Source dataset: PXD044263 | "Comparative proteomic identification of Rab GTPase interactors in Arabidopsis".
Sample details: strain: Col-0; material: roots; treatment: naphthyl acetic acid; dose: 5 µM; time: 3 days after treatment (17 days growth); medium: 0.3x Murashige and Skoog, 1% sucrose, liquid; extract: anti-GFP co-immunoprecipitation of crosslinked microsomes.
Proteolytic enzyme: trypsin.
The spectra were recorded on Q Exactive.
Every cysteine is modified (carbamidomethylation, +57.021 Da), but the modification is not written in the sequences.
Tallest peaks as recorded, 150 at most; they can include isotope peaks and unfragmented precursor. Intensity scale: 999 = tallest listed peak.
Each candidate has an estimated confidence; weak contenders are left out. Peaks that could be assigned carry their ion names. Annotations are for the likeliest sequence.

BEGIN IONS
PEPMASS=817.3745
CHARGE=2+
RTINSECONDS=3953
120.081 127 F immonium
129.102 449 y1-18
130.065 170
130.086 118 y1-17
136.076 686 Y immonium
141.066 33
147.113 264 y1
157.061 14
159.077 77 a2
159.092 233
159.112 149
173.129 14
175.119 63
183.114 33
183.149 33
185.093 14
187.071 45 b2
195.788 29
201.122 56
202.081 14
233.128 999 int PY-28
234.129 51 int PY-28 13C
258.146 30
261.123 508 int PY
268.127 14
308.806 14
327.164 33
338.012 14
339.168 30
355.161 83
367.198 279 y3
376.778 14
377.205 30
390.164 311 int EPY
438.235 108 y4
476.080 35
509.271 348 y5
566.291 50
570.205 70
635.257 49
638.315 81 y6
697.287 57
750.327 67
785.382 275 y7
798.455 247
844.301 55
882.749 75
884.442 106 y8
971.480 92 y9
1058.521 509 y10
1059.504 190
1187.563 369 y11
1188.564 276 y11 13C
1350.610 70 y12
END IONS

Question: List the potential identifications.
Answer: GEPYESSVFEAAGYK (0.99)